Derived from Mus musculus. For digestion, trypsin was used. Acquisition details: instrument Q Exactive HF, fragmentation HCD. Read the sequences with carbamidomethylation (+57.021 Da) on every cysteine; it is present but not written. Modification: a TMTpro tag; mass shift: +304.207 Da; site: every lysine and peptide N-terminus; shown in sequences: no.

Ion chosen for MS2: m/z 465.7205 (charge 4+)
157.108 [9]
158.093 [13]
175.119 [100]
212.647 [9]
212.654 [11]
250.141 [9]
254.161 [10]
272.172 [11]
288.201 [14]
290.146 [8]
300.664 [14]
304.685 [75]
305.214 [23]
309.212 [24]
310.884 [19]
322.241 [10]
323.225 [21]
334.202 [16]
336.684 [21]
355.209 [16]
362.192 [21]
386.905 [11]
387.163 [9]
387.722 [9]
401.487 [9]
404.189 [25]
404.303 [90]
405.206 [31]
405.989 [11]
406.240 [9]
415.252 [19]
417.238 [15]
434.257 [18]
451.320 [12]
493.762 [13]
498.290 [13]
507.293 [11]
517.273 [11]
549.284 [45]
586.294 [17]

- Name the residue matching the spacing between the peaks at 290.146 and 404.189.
  The step is 114.043; asparagine (N) has residue mass 114.043 and matches it.

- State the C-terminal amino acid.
  Residue: arginine (R).

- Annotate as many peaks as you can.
  157.108 y1-H2O
158.093 y1-NH3
175.119 y1
290.146 y2
305.214 whole tag
387.163 y3-NH3
404.189 y3
434.257 b1
517.273 y4
549.284 b2
586.294 y5-H3PO4

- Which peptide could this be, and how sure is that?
  EDEGRRES[+79.9663]INDR
Confidence: 99%
Next best: nothing close

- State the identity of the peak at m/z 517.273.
  At m/z 517.273 the ion is y4, which denotes the last 4 residues (INDR), charge 1+.

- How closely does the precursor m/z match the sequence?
  The calculated m/z equals 465.7197; accordingly, the error equals +1.8 ppm.